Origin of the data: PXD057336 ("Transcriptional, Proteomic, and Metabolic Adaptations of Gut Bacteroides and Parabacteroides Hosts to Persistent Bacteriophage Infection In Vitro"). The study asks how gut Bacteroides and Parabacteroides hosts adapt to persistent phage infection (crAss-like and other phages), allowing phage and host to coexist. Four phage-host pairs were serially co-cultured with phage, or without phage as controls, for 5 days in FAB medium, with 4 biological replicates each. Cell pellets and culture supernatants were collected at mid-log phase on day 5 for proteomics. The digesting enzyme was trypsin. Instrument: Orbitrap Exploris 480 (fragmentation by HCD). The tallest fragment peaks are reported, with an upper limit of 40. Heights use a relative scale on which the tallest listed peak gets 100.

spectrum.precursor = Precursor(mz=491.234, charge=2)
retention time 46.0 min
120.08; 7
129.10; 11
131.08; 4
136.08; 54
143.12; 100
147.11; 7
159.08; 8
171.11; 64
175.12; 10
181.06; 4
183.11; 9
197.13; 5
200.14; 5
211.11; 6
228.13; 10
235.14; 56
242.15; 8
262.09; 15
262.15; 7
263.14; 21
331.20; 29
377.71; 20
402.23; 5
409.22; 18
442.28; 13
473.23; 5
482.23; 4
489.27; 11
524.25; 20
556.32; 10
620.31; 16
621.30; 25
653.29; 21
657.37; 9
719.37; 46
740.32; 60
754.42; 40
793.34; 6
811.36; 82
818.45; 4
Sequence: GLASEDSFR
Probability: 99%
PTMs: none
Formula: C41H64N12O16
Explained intensity: 48%
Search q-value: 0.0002
Measured neutral mass: 980.453 Da
Residues whose order the peaks leave open: G1-L2, S7-F8
Fragment matches: immonium F (120.08), int(AS-CO) (131.08), a2 (143.12), int(AS) (159.08), b2 (171.11), y1 (175.12), b3 (242.15), y3 (409.22), precursor-H2O++ (482.23), y4 (524.25), y5 (653.29), y6 (740.32), y7-H2O (793.34), y7 (811.36)
Looks chimeric with: YVVMSAPSK (2+, m/z 491.26): y1 (147.11), b2 (263.14), y3 (331.20), y4 (402.23), y5 (489.27), y6 (620.31), y7 (719.37), y8 (818.45)